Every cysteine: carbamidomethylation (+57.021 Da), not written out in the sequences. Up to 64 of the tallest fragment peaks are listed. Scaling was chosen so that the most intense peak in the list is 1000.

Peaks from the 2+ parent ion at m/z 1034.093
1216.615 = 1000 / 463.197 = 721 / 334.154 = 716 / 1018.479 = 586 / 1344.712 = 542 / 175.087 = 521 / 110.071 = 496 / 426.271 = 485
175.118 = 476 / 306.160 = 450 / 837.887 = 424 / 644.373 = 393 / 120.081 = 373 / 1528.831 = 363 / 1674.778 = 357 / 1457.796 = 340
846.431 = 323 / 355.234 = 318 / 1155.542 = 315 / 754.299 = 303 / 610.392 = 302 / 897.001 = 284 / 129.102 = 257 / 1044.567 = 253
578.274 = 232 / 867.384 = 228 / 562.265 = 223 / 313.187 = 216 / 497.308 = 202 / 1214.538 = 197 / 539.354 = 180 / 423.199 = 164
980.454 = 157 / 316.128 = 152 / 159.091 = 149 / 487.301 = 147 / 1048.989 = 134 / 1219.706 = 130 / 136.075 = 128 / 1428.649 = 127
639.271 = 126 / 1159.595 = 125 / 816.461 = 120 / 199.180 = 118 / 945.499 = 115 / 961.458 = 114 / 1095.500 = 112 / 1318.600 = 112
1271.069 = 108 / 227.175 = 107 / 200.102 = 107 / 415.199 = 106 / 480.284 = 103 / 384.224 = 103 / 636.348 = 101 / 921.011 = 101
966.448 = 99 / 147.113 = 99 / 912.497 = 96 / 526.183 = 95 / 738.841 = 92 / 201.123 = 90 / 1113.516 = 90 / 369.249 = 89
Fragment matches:
- 175.12: y1
- 487.30: y4
- 816.46: y7
- 945.50: y8
- 1044.57: y9
- 1159.60: y10
- 1216.62: y11
- 1344.71: y12
- 1457.80: y13
- 1528.83: y14
- 921.01: y17++
- 227.18: b2
- 355.23: b3
- 426.27: b4
- 539.35: b5
- 610.39: b6
- 912.50: y17-NH3++
- 199.18: a2
- 313.19: internal IQA
- 369.25: internal ALAL
- 384.22: internal QALA
Best hit: LIQALALKGDVESIEAIQR
Confidence in the match: very strong
Modifications: none | Monoisotopic mass: 2066.1736 Da | Protein match: Leucine-rich PPR motif-containing protein, mitochondrial (Lrpprc, Q6PB66) | Taxon: Mus musculus | Neutral mass: 2066.171 Da | Residues the ladder does not order: S13-E15, A16-Q18
Looks chimeric with: FWEVISDEHGIDPTGTYHGDSDLQLDR, charge 3, m/z 1034.80; its peaks: b2 334.15, b3 463.20, b4 562.27, y5 644.37, y7 846.43, y8 961.46, y9 1018.48, y10 1155.54, y11 1318.60, b12 1428.65, y15 1674.78

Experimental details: Taxon: Mus musculus. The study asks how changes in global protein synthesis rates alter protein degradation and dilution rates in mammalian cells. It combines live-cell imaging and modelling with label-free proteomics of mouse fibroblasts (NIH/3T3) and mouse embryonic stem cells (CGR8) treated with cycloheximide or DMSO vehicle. Peptides were produced with trypsin as the protease. Note that the data were acquired on Orbitrap Exploris 480 with HCD fragmentation.